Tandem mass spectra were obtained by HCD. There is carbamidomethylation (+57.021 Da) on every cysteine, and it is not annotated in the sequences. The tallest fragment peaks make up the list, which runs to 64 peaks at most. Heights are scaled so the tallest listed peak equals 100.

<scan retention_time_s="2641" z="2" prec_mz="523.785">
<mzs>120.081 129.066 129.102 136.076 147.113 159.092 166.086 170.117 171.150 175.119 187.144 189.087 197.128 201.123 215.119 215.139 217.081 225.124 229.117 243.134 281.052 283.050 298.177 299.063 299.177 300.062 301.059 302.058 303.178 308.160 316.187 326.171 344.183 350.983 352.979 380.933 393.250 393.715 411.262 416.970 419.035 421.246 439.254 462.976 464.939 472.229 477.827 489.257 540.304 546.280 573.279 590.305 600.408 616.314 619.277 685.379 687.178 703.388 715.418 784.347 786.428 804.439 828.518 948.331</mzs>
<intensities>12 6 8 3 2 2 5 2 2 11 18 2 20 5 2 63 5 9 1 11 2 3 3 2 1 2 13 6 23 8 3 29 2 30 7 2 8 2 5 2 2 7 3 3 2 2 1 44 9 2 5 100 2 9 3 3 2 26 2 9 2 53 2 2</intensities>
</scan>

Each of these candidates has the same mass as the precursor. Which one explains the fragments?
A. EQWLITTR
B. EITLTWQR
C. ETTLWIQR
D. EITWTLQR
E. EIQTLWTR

Choice B (EITLTWQR).

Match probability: 99%
Peak labels:
ion	m/z
W immonium	159.092
y1	175.119
a2	215.139
b2-H2O	225.124
b2	243.134
y2	303.178
a3	316.187
b3-H2O	326.171
b3	344.183
y6-H2O^2	393.715
b4-H2O	439.254
y3-NH3	472.229
y3	489.257
b5-H2O	540.304
y4-NH3	573.279
y4	590.305
y5-H2O	685.379
y5	703.388
y6-H2O	786.428
y6	804.439